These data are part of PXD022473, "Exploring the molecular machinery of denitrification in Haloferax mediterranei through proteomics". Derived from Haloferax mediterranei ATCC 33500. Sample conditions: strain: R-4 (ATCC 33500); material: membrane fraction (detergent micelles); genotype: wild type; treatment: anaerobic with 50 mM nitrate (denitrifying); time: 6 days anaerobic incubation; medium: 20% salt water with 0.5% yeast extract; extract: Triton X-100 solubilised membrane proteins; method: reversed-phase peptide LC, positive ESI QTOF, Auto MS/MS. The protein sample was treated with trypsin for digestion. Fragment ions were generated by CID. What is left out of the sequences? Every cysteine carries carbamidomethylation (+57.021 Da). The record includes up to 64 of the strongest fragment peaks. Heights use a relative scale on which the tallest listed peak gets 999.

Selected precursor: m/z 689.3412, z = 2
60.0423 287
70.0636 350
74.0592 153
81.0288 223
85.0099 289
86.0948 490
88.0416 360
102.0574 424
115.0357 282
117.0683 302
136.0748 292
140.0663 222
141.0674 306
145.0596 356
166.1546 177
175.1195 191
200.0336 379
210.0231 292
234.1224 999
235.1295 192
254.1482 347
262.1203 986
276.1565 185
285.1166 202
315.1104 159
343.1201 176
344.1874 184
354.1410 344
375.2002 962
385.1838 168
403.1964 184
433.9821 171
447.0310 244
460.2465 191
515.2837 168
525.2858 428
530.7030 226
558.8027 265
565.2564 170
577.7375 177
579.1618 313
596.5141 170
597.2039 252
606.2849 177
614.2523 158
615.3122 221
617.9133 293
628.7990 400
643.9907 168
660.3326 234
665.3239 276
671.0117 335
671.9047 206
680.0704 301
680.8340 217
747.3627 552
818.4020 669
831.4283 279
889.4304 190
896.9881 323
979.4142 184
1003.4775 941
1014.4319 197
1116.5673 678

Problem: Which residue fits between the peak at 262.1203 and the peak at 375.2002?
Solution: Gap 113.0799: leucine or isoleucine (L/I), residue mass 113.0841.

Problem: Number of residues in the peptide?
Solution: 13 residues in total.

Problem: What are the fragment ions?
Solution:
* 175.1195 = y1 +R
* 460.2465 = y4 +GVE
* 660.3326 = y6 +AE
* 747.3627 = y7 +S
* 818.4020 = y8 +A
* 889.4304 = y9 +A
* 1003.4775 = y10 +N
* 1116.5673 = y11 +I
* 262.1203 = b2 +NF
* 375.2002 = b3 +I
* 234.1224 = a2
* 680.8340 = precursor-NH3++
* 86.0948 = Imm-L/I

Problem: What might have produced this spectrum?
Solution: NFINAASAEGVER, 99%

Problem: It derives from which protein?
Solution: NAD-dependent epimerase/dehydratase family protein (nolA_2, I3R0T6), residues 89 to 101.

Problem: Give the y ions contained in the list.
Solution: y1, y4, y6, y7, y8, y9, y10 and y11.